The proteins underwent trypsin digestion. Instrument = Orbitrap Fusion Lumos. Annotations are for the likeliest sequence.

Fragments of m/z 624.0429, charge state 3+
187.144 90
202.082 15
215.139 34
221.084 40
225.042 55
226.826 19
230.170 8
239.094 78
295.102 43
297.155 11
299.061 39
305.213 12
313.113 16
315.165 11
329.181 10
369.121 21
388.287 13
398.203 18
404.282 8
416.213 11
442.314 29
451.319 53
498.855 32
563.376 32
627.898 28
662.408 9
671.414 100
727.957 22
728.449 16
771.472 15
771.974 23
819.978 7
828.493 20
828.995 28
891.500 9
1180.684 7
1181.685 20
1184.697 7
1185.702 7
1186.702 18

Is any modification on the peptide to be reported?
Yes - a TMTpro tag on K10 and a TMTpro tag on K11.

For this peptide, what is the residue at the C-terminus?
Lysine, K.

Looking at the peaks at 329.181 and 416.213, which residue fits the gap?
Taking the difference yields 87.032, in agreement with serine (S), residue mass 87.032.

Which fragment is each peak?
[(187.144, "a(2)+"), (202.082, "int NS"), (215.139, "b(2)+"), (297.155, "int LNS-H2O"), (305.213, "cleaved tag"), (315.165, "int LNS"), (329.181, "b(3)+"), (398.203, "b(4)-H2O+"), (416.213, "b(4)+"), (442.314, "y(2)++"), (451.319, "y(1)+"), (498.855, "y(3)++"), (563.376, "y(4)++"), (627.898, "y(5)++"), (662.408, "y(6)-H2O++"), (671.414, "y(6)++"), (727.957, "y(7)++"), (771.472, "y(8)++"), (771.974, "y(8)++ 13C"), (819.978, "y(9)-NH3++"), (828.493, "y(9)++"), (828.995, "y(9)++ 13C")]

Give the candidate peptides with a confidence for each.
TLNSLSEELK(tmtpro)K(tmtpro)
ID confidence: 0.99
Next best: none close